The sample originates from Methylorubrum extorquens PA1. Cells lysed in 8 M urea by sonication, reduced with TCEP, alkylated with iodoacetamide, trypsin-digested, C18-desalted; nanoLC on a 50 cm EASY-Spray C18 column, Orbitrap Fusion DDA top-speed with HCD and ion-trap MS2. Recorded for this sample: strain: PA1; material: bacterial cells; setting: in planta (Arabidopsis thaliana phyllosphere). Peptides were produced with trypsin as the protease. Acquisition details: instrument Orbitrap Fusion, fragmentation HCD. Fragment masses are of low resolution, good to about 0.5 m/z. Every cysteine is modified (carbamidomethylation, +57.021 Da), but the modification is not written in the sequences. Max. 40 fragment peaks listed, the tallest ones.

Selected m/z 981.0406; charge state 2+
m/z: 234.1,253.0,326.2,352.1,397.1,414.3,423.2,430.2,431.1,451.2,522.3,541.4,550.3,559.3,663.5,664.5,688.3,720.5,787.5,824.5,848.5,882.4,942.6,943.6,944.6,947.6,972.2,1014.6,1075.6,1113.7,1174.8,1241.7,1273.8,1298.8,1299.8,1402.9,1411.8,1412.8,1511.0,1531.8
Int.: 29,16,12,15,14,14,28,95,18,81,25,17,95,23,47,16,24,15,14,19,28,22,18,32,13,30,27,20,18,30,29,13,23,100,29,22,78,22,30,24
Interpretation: VVDHVLGQVQVVEEPVSK, probability 99%
Modified residues: none
Monoisotopic mass: 1960.0629 Da
Precursor error: +1.9 ppm
Intensity explained: 87%
Bonds covered: 13 of 17
Taxon: Methylorubrum extorquens
Measured neutral mass: 1960.067 Da
Labelled peaks:
234.1	y2
430.2	y4
559.3	y5
688.3	y6
787.5	y7
1014.6	y9
1113.7	y10
1241.7	y11
1298.8	y12
1411.8	y13
1511.0	y14
824.5	y15++
451.2	b4
550.3	b5
663.5	b6
720.5	b7
848.5	b8
947.6	b9
1075.6	b10
1174.8	b11
1273.8	b12
1402.9	b13
1531.8	b14
541.4	y5-H2O
423.2	a4
522.3	a5
972.2	precursor-H2O++
431.1	y4 iso1
664.5	b6 iso1
1299.8	y12 iso1
1412.8	y13 iso1